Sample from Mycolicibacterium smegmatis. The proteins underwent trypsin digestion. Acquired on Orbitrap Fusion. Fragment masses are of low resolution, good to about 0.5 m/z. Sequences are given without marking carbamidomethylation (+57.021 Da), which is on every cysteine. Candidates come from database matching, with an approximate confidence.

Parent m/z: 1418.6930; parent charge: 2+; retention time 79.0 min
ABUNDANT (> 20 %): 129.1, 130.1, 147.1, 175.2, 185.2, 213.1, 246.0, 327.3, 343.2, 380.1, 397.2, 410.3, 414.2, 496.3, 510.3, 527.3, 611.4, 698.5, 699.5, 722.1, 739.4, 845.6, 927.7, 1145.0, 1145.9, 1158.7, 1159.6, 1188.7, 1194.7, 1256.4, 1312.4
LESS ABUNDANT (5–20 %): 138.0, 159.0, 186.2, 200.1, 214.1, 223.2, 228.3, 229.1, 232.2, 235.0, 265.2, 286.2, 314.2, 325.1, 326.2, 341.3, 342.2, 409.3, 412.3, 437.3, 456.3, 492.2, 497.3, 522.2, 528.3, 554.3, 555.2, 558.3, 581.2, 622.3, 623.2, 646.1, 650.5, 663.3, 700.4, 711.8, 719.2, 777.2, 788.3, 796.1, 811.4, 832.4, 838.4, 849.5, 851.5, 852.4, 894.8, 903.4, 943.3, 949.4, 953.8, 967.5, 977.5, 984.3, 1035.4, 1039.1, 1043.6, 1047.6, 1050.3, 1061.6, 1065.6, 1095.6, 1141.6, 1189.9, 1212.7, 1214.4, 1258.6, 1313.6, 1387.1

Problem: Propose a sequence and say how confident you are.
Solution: LVLGGNNAGSGTGFGTFKPSEFSDSYVK (99%)

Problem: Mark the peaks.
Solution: y(1)+ = 147.1; y(2)+ = 246.0; y(3)+ = 409.3; y(4)+ = 496.3; y(5)+ = 611.4; y(6)+ = 698.5; y(7)+ = 845.6; y(9)+ = 1061.6; y(10)+ = 1158.7; b(2)+ = 213.1; b(3)+ = 326.2; b(6)+ = 554.3; b(8)+ = 739.4; y(1)-H2O+ = 129.1; y(2)-H2O+ = 228.3; b(7)-H2O+ = 650.5; a(2)+ = 185.2; a(5)+ = 412.3; y(4)+ M+1 = 497.3; y(10)+ M+1 = 1159.6

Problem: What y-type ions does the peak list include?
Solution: y1, y2, y3, y4, y5, y6, y7, y9 and y10.